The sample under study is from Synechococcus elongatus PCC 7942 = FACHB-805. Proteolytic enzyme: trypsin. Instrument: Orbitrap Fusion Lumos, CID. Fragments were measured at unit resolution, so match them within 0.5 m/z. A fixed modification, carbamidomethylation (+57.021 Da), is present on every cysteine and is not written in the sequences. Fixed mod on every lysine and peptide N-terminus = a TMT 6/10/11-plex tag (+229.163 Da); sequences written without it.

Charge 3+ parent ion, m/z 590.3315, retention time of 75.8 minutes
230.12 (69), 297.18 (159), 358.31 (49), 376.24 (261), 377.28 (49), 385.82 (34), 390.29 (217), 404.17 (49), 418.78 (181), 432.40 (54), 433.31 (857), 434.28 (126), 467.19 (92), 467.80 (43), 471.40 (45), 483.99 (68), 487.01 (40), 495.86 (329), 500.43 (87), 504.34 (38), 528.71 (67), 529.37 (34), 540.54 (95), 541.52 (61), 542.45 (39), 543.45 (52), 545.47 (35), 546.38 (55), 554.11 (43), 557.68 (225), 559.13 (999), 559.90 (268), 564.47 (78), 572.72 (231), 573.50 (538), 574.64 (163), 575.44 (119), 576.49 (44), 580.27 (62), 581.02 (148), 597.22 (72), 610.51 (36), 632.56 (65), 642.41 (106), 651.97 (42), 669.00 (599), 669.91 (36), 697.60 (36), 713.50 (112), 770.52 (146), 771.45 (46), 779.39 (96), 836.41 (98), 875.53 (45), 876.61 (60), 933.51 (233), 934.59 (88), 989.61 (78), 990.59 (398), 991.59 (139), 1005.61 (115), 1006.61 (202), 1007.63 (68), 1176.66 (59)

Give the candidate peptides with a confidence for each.
TIVVAGYGWCGK
Estimated probability: 0.99
Could also be: none found

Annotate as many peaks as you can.
376.24 -> y1; 433.31 -> y2; 297.18 -> y3^2; 779.39 -> y4; 390.29 -> y4^2; 836.41 -> y5; 418.78 -> y5^2; 500.43 -> y6^2; 528.71 -> y7^2; 564.47 -> y8^2; 543.45 -> b3; 642.41 -> b4; 713.50 -> b5; 770.52 -> b6; 385.82 -> b6^2; 933.51 -> b7; 467.19 -> b7^2; 990.59 -> b8; 495.86 -> b8^2; 1176.66 -> b9; 669.00 -> b10^2; 697.60 -> b11^2; 358.31 -> y1-H2O; 377.28 -> y1 isotope; 434.28 -> y2 isotope; 771.45 -> b6 isotope; 934.59 -> b7 isotope; 991.59 -> b8 isotope

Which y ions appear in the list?
y1, y2, y3, y4, y5, y6, y7 and y8.